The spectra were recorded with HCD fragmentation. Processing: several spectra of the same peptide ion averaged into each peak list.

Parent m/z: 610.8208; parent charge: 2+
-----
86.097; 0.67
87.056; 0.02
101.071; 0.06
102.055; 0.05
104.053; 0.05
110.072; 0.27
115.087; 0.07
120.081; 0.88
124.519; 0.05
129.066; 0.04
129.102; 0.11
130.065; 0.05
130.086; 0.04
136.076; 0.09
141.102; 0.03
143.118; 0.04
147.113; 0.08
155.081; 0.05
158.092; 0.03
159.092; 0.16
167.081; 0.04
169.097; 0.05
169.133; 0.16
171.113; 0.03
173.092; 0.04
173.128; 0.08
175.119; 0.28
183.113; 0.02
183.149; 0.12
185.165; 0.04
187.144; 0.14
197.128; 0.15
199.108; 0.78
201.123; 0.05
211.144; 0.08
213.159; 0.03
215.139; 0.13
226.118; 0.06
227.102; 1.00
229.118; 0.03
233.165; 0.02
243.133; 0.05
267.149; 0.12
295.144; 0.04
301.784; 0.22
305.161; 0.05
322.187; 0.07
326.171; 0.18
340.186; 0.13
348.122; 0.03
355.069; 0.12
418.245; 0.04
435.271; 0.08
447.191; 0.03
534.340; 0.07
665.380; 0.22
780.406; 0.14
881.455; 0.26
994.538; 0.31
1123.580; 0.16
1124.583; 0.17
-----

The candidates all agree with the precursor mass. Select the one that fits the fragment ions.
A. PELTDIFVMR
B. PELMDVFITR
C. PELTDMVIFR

Answer: C

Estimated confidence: 99%
Peak assignments: 227.102 (b2); 120.081 (Imm-F); 199.108 (a2); 86.097 (Imm-L/I); 994.538 (y8); 175.119 (y1); 881.455 (y7); 665.380 (y5); 1124.583 (y9 13C); 1123.580 (y9); 197.128 (int. LT-H2O); 187.144 (int. LT-CO); 780.406 (y6); 215.139 (int. LT); 340.186 (b3); 435.271 (y3); 534.340 (y4); 322.187 (y2); 102.055 (Imm-E); 243.133 (int. EL); 104.053 (Imm-M); 305.161 (y2-NH3); 418.245 (y3-NH3); 185.165 (int. VI-CO); 213.159 (int. VI); 447.191 (int. TDMV); 158.092 (y1-NH3); 348.122 (int. TDM)